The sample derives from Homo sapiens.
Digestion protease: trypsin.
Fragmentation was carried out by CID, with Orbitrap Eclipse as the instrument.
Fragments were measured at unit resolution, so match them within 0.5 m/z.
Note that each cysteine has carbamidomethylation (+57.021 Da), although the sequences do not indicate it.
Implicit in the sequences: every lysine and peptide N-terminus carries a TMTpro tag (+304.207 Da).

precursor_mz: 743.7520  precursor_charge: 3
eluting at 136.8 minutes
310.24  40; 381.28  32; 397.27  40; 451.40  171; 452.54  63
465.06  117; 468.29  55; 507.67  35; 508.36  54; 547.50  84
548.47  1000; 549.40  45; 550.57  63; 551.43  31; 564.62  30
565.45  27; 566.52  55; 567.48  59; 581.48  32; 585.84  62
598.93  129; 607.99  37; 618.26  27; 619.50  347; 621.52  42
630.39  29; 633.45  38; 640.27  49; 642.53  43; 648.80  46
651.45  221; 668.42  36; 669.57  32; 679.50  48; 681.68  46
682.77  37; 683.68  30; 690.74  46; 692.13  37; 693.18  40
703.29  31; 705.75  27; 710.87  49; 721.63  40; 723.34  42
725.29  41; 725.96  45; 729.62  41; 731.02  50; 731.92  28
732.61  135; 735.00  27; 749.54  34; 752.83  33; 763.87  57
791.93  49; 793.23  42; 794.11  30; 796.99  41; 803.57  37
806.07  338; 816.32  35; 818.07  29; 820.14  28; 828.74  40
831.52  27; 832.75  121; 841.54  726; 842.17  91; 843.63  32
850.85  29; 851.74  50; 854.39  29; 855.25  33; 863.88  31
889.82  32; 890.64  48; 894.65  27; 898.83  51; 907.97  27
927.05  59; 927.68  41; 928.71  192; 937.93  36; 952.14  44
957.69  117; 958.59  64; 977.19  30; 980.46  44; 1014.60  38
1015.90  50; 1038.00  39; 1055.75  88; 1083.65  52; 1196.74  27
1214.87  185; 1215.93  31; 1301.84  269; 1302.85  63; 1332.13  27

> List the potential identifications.
NFDFEGSLSPVIAPK
Estimated confidence: very high

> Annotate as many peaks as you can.
y2+ = 548.47, b13++ = 841.54, y3+ = 619.50, b12++ = 806.07, b9+ = 1301.84, b9++ = 651.45, y6+ = 928.71, b8+ = 1214.87, y1+ = 451.40, y4+ = 732.61, b8-H2O++ = 598.93, y13++ or b13-H2O++ = 832.75, b5+ = 957.69, y6++ = 465.06, b5+ iso1 = 958.59, b9+ iso1 = 1302.85, y1+ iso1 = 452.54, b2+ = 566.52, b6+ = 1014.60